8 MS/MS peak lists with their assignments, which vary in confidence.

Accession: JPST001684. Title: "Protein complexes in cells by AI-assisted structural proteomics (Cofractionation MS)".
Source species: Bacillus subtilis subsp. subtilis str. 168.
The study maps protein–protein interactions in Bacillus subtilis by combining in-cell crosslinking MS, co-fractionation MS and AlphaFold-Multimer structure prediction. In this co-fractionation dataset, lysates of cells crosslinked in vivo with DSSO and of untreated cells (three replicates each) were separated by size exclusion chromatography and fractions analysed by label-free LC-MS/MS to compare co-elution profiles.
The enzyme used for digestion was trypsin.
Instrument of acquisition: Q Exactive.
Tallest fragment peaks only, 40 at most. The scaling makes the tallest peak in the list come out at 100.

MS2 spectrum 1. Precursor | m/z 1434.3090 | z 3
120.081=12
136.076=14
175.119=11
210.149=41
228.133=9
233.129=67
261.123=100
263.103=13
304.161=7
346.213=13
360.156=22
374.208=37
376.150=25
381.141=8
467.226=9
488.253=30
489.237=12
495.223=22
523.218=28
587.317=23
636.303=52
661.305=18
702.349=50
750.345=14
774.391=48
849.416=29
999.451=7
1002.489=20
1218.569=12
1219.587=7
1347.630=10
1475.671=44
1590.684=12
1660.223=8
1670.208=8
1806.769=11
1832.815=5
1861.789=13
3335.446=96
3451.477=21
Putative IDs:
  FDPYINVDPGTMSPYQHGEVFVTDDGAETDLDLGHYER with an M+1 precursor: fairly confident
Elemental formula: C190H271N47O66S
Calculated monoisotopic mass: 4298.9015 Da
Bond coverage: 17 of 37
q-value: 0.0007
Protein's organism: Bacillus subtilis
What each peak is: 120.081 -> imm. F, 136.076 -> imm. Y, 175.119 -> y1, 228.133 -> int. IN, 233.129 -> int. PY-CO, 261.123 -> int. PY, 263.103 -> b2, 304.161 -> y2, 346.213 -> int. VFV, 360.156 -> b3, 374.208 -> int. PYI, 376.150 -> int. DPY, 467.226 -> y3, 488.253 -> int. PYIN, 489.237 -> int. DPYI, 495.223 -> a4, 523.218 -> b4, 587.317 -> int. PYINV, 636.303 -> b5, 661.305 -> y5, 702.349 -> int. PYINVD, 750.345 -> b6, 774.391 -> y6, 849.416 -> b7, 1002.489 -> y8, 1218.569 -> y10, 1347.630 -> y11, 1475.671 -> y13, 1590.684 -> y14, 1660.223 -> y30-NH3²⁺, 1806.769 -> y16, 1832.815 -> y33²⁺, 3451.477 -> y31

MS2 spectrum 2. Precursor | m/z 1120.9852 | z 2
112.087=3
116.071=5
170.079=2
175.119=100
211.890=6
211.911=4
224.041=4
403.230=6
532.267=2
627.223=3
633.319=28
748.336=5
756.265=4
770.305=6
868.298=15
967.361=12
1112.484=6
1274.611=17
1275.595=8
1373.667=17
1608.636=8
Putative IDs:
  ASENAEIDVPQAMVDTELDR, carrying a calcium ion in place of two protons (+37.947 Da) at an undetermined site: tentative
What each peak is: 112.087 -> imm. R-NH3, 175.119 -> y1, 403.230 -> y3, 532.267 -> y4, 633.319 -> y5, 748.336 -> y6, 868.298 -> b8, 967.361 -> b9, 1112.484 -> p-NH3²⁺, 1274.611 -> y11, 1373.667 -> y12, 1608.636 -> b15

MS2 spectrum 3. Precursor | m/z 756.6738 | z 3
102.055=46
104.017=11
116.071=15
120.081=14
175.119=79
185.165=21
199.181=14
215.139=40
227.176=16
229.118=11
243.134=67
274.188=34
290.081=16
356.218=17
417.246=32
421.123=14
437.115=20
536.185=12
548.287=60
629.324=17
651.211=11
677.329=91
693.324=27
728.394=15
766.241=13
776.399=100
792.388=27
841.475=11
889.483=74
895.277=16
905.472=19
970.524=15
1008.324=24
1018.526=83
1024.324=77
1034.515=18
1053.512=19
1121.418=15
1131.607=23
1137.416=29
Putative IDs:
  C[+71.0371]DM[+15.9949]VDDEELLELVEME[+14.0157]VR: tentative
What each peak is: 102.055 -> imm. E, 175.119 -> y1, 199.181 -> int. LL-CO, 215.139 -> int. EL-CO, 227.176 -> int. LL, 229.118 -> int. VE, 243.134 -> int. EL, 274.188 -> y2, 290.081 -> b2, 356.218 -> int. ELL, 417.246 -> y3, 437.115 -> b3, 536.185 -> b4, 548.287 -> y4, 651.211 -> b5, 677.329 -> y5, 766.241 -> b6, 776.399 -> y6, 889.483 -> y7, 895.277 -> b7, 1018.526 -> y8, 1024.324 -> b8, 1131.607 -> y9, 1137.416 -> b9

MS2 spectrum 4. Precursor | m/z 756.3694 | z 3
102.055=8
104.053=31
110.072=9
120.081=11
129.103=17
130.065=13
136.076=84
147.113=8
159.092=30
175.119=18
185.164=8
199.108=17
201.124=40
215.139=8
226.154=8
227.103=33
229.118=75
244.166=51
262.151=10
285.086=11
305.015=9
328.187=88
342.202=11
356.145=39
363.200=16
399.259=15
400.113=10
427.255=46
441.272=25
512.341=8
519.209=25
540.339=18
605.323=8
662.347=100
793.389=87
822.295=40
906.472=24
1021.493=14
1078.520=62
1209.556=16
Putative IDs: not identified

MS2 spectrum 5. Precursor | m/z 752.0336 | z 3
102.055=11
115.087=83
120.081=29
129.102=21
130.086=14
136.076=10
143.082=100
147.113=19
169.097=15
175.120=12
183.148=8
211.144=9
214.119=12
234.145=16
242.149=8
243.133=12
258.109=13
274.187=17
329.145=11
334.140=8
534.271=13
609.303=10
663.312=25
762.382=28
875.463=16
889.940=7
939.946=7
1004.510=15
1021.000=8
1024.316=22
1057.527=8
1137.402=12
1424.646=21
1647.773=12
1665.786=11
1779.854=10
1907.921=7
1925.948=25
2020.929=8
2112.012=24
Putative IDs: unknown

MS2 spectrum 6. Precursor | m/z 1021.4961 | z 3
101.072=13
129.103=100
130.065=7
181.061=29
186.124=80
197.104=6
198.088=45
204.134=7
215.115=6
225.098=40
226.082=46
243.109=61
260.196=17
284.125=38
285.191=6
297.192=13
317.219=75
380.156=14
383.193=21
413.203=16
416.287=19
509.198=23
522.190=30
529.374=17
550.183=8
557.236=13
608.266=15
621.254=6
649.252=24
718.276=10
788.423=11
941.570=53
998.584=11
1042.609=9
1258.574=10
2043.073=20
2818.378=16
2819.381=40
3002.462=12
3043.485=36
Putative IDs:
  QNPGEVC[+71.0371]PAKWEEGGETLTPSLDLVGKI with an aluminium ion in place of three protons (+23.958 Da) (unlocalised): tentative
What each peak is: 101.072 -> a1, 186.124 -> int. GK, 215.115 -> a2, 225.098 -> b2-H2O, 226.082 -> b2-NH3, 243.109 -> b2, 260.196 -> y2, 285.191 -> int. VGK, 297.192 -> int. PAK, 317.219 -> y3, 380.156 -> b4-NH3, 413.203 -> int. PSLD, 416.287 -> y4, 522.190 -> a5, 529.374 -> y5, 550.183 -> b5, 621.254 -> a6, 649.252 -> b6, 941.570 -> y9, 1042.609 -> y10

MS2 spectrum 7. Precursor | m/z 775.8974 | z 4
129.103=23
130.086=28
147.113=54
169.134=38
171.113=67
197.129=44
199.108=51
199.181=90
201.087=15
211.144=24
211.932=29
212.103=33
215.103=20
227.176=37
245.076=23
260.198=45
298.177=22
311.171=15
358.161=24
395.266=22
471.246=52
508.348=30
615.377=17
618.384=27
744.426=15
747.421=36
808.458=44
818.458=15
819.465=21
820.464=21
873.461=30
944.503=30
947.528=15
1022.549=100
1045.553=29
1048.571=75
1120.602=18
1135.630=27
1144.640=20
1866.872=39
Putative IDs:
  VPTPNVSLVDLVAELNQEVTAEEVNAALK, carrying a calcium ion in place of two protons (+37.947 Da) at an undetermined site: fairly confident
Protein's organism: Bacillus subtilis
What each peak is: 129.103 -> y1-H2O, 130.086 -> y1-NH3, 147.113 -> y1, 169.134 -> a2, 171.113 -> int. VA, 197.129 -> b2, 199.108 -> int. PT, 201.087 -> int. AE, 212.103 -> int. PN, 215.103 -> int. VD, 260.198 -> y2, 298.177 -> b3, 311.171 -> int. PNV, 358.161 -> int. EEV, 615.377 -> y6, 744.426 -> y7, 808.458 -> b8, 873.461 -> y8, 944.503 -> y9, 1022.549 -> b10, 1045.553 -> y10, 1135.630 -> b11, 1866.872 -> y17

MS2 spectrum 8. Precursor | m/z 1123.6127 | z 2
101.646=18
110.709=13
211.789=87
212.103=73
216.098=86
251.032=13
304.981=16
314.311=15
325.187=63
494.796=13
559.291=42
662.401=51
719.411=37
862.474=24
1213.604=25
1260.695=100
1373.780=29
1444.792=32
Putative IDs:
  TNVPNIYAIGDIIE[+14.0157]GPPLAHK: tentative
What each peak is: 212.103 -> int. PN, 216.098 -> b2, 325.187 -> int. PNI, 559.291 -> int. PNIYA, 662.401 -> y6, 719.411 -> y7, 862.474 -> y8, 1260.695 -> y12, 1373.780 -> y13, 1444.792 -> y14